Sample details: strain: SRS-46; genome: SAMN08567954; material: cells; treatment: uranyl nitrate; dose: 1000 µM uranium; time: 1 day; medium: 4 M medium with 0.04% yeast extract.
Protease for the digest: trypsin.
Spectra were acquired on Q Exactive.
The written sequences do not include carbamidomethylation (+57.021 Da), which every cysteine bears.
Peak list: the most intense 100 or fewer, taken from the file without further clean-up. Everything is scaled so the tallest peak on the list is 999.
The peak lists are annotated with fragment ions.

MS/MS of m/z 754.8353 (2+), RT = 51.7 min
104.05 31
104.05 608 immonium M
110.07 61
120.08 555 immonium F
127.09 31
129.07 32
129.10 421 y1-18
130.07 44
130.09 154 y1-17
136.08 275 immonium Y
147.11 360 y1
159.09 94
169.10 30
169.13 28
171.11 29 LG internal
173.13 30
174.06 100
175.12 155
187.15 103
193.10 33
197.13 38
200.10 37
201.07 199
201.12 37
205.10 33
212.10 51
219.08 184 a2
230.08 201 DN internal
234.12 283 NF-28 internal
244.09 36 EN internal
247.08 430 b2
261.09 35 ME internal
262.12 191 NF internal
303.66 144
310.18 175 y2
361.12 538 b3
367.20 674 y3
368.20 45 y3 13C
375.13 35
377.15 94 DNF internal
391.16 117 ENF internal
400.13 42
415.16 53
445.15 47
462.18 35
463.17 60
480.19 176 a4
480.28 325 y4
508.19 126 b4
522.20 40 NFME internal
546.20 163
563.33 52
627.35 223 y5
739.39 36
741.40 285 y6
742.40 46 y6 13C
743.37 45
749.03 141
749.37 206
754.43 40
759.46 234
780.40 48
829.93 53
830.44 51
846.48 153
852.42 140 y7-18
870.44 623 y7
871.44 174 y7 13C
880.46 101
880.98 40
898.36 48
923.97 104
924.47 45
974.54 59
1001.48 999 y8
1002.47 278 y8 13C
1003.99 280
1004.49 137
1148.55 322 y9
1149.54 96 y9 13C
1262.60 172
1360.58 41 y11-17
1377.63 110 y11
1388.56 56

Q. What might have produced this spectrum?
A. MDNFMENFLGYK, 0.99

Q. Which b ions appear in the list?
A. b2, b3 and b4.

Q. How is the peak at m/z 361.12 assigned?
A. The peak at m/z 361.12 is b3: the first 3 residues (MDN), charge 1+.

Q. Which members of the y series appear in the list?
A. y1, y2, y3, y4, y5, y6, y7, y8, y9 and y11.